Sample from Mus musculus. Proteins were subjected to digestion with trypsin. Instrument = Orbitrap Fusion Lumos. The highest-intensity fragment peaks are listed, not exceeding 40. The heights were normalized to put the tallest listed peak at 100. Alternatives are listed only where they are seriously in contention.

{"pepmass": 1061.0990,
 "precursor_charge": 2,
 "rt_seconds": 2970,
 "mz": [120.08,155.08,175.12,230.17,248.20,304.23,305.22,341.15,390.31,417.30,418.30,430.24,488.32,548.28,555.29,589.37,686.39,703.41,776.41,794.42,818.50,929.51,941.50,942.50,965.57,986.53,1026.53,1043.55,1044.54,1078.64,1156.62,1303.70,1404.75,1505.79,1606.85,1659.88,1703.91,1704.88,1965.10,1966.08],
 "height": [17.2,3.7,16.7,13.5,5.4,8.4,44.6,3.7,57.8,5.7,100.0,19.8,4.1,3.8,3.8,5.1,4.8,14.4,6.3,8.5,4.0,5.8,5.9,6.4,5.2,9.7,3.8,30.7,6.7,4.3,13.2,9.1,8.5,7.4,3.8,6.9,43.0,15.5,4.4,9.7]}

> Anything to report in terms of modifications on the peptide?
Yes. What should be reported: a TMTpro tag on the N-terminus.

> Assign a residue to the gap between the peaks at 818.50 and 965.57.
The gap comes to 147.07. The residue that fits is phenylalanine (F), residue mass 147.07.

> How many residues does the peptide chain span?
17 residues long.

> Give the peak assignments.
b1 = 418.30, a1 = 390.31, tag ion = 305.22, y16 = 1703.91, y10 = 1043.55, imm(F) = 120.08, y1 = 175.12, y6 = 703.41, y11 = 1156.62, y9 = 986.53, y12 = 1303.70, y13 = 1404.75, y14 = 1505.79, y8 = 929.51, b6 = 965.57, y5 = 589.37, y6-NH3 = 686.39, b7 = 1078.64, y4 = 488.32, b5 = 818.50, y10-NH3 = 1026.53, int(PTTTF) = 548.28, y15 = 1606.85, int(PEN) = 341.15, int(GP) = 155.08

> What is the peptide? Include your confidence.
1. (+304.21)-LPTTTFIGGPENTLSLR - confident, 99%

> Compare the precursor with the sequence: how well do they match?
Calculated m/z 1061.0974 implies an error of +1.5 ppm.

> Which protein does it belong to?
2-oxoglutarate dehydrogenase-like, mitochondrial (Ogdhl, E9Q7L0), residues 194 to 210.

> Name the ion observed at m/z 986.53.
m/z: 986.53 | Ion: y9 | Description: the last 9 residues (GPENTLSLR), charge 1+